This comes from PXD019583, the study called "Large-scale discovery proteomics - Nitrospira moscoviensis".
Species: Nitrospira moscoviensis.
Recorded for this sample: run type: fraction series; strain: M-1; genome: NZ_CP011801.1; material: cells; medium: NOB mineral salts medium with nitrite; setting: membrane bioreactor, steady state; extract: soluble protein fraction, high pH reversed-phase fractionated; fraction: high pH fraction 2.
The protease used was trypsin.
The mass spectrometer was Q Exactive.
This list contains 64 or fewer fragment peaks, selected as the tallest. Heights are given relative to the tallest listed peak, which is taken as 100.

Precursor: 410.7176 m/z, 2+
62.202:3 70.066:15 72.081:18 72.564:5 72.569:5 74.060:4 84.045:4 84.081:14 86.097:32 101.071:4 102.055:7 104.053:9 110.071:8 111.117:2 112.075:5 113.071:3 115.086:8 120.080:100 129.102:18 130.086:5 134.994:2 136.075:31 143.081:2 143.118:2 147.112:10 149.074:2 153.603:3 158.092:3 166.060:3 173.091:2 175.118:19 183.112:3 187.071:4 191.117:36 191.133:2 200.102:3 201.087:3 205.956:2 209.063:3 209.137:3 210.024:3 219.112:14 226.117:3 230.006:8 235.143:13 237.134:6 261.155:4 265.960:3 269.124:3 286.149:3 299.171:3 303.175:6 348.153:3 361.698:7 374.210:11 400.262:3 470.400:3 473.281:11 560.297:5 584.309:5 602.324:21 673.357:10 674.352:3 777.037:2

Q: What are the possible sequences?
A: FAEVAQR (99%)

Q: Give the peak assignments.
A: 72.081 -> immonium V, 84.045 -> immonium E-H2O, 101.071 -> immonium Q, 102.055 -> immonium E, 120.080 -> immonium F, 158.092 -> y1-NH3, 173.091 -> internal AE-CO, 175.118 -> y1, 191.117 -> a2, 200.102 -> internal AQ, 201.087 -> internal AE, 219.112 -> b2, 286.149 -> y2-NH3, 299.171 -> internal VAQ, 303.175 -> y2, 348.153 -> b3, 374.210 -> y3, 473.281 -> y4, 584.309 -> y5-H2O, 602.324 -> y5, 673.357 -> y6

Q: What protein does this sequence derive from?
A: lipopolysaccharide heptosyltransferase II (gmhB, A0A0K2GGF9), residues 219 to 225 (not unique: other genes encoding it, 1).

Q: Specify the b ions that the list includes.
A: b2 and b3.

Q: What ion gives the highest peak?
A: m/z 120.080 represents immonium F, namely the immonium ion of phenylalanine.

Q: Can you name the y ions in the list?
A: y1, y2, y3, y4, y5 and y6.